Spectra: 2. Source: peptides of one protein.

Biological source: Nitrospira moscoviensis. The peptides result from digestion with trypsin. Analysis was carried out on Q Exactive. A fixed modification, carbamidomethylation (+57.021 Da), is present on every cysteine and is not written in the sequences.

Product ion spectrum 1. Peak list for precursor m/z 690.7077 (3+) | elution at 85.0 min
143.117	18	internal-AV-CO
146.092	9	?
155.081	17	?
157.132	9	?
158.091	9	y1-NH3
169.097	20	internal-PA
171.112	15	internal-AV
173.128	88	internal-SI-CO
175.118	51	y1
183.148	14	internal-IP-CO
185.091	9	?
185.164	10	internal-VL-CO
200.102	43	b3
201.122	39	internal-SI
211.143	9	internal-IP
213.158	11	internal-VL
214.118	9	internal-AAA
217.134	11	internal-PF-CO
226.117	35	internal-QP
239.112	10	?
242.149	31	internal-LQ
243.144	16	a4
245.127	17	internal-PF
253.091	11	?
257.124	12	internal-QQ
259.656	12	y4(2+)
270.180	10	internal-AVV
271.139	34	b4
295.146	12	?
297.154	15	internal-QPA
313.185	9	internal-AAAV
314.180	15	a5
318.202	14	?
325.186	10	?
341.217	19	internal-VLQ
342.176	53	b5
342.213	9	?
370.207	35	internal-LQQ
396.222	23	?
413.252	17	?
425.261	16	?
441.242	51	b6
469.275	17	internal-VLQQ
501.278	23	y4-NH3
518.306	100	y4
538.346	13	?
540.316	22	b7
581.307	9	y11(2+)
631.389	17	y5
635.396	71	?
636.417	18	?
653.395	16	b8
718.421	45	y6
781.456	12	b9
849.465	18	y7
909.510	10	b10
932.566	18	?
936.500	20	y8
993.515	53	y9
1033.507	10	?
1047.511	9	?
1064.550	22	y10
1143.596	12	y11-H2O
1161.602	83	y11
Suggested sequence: AGAAAVVLQQPAGSMSIPFVR
Posterior probability: 99%

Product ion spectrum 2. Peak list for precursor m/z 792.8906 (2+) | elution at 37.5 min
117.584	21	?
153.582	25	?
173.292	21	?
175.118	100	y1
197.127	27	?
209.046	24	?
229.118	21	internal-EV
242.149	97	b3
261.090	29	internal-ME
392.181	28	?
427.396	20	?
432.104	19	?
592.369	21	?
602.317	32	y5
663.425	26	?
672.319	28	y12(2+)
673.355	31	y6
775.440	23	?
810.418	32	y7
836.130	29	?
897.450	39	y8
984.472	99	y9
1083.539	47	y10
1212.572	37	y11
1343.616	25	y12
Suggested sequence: AAVMEVSSHALAQDR
Posterior probability: 99%

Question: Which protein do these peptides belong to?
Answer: UDP-N-acetylmuramoyl-L-alanyl-D-glutamate--2,6-diaminopimelate ligase (murE, A0A0K2G7X0).

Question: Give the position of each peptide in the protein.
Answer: AGAAAVVLQQPAGSMSIPFVR (63-83), AAVMEVSSHALAQDR (176-190).

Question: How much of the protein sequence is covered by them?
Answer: Sequence coverage is 7% (36 of 500 residues).